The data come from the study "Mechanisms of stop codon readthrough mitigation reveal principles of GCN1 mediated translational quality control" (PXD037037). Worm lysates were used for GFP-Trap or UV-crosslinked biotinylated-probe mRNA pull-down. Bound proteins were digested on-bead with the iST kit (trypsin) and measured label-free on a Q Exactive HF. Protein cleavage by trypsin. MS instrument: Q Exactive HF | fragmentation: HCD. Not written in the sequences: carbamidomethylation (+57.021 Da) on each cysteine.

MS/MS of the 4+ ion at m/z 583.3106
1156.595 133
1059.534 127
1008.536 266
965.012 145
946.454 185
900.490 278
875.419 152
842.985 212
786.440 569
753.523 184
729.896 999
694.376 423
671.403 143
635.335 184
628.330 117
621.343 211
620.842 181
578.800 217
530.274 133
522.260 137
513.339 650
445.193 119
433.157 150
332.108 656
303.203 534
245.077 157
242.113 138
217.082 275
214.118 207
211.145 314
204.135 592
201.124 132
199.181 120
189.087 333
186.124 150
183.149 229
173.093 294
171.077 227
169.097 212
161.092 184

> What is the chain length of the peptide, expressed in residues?
A total of 22 residues.

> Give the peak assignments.
y(2) 204.14
y(3) 303.20
y(5) 513.34
y(7) 671.40
y(11) 2+ 620.84
y(12) 2+ 694.38
y(13) 2+ 729.90
y(14) 2+ 786.44
y(15) 2+ 842.99
y(16) 2+ 900.49
y(17) 2+ 965.01
y(18) 2+ 1008.54
b(3) 214.12
a(3) 186.12
parent-H2O 4+ 578.80
int(TS-CO) 161.09
int(AP) 169.10
int(TS-H2O) 171.08
int(AT) 173.09
int(PL-CO) 183.15
int(TS) 189.09
int(PL) 211.15
int(SE) 217.08
int(ED) 245.08
int(SED) 332.11
int(TSED) 433.16
int(SEDL) 445.19
y(11) 2+ M+1 621.34

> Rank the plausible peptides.
1. AAATSEDLLAFFREHSAPLVGK	0.99

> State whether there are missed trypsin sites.
Missed cleavages: 1; C-terminal to R13.